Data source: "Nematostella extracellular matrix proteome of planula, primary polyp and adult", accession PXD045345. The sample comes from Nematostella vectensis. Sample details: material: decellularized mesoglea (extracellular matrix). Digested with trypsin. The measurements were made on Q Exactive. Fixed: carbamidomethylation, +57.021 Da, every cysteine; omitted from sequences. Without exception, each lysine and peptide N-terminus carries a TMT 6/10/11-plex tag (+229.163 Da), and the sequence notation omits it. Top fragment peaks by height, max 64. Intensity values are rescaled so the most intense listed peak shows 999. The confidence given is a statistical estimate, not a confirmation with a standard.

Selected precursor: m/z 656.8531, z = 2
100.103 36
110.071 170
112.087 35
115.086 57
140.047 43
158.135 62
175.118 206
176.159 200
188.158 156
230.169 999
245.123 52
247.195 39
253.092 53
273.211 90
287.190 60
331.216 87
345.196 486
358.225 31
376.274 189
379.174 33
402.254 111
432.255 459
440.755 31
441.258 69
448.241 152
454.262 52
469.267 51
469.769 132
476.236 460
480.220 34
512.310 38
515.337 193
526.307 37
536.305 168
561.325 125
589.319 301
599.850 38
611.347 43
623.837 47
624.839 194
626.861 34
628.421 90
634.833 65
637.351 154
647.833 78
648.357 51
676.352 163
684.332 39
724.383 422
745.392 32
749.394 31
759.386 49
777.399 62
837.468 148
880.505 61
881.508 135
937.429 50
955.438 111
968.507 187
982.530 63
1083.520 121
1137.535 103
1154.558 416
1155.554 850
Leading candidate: DMISTCK
Probability: 99%
PTMs: only the fixed ones
Elemental formula: C49[13C]8H99N11[15N]2O17S2
Calculated monoisotopic mass: 1311.6932 Da
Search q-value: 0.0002
Protein: W2 domain-containing protein (NEMVEDRAFT_v1g241916, A7S047)
Position in protein: 280-286
Measured neutral mass: 1311.692 Da
Stretches of unproven order: none
Fragment matches: {"intact tag": 230.169, "b1+": 345.196, "y1+": 376.274, "a2+": 448.241, "b2+": 476.236, "y2+": 536.305, "a3+": 561.325, "b3+": 589.319, "y3+": 637.351, "a4+": 648.357, "b4+": 676.352, "y4+": 724.383, "b5-H2O+": 759.386, "b5+": 777.399, "y5+": 837.468, "b6+": 937.429, "y6+": 968.507}